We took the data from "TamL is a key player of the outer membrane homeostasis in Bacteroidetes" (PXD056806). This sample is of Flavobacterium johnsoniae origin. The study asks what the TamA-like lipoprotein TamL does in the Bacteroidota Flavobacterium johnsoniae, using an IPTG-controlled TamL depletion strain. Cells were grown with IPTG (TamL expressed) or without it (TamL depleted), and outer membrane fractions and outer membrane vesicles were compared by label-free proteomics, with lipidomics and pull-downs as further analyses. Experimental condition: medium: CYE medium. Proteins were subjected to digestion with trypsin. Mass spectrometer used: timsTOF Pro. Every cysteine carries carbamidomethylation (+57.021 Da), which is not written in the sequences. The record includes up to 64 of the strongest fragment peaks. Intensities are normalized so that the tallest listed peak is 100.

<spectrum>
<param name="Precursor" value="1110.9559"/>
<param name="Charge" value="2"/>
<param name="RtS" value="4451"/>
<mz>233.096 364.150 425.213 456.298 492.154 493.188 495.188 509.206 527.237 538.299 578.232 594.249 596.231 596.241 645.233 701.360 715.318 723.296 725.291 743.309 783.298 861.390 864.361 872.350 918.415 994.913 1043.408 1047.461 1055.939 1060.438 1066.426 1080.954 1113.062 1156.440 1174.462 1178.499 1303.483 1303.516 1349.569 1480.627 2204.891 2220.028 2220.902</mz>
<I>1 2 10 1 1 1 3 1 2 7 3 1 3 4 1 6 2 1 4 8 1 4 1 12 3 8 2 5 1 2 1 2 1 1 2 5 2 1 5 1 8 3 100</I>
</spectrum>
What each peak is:
2220.902 p
872.350 b(7)
425.213 y(3)
743.309 b(6)
994.913 y(16)++
538.299 y(4)
701.360 y(5)
1047.461 y(8)
1178.499 y(9)
1349.569 y(11)
596.241 b(5)
861.390 y(6)
725.291 b(6)-H2O
578.232 b(5)-H2O
918.415 y(7)
495.188 b(4)
715.318 a(6)
1303.483 b(11)
1060.438 y(17)++
1174.462 b(10)
364.150 FDT internal
1043.408 b(9)
233.096 b(2)
1156.440 b(10)-H2O
Possible identities:
* TMFDTFEGNMEGCYLYSR (99%)
Monoisotopic mass: 2219.8962 Da | Precursor mass error: +0.5 ppm | Explained intensity: 86% | Bonds covered: 13 of 17 | Stretches of unproven order: F3-D4, G8-N9, Y16-R18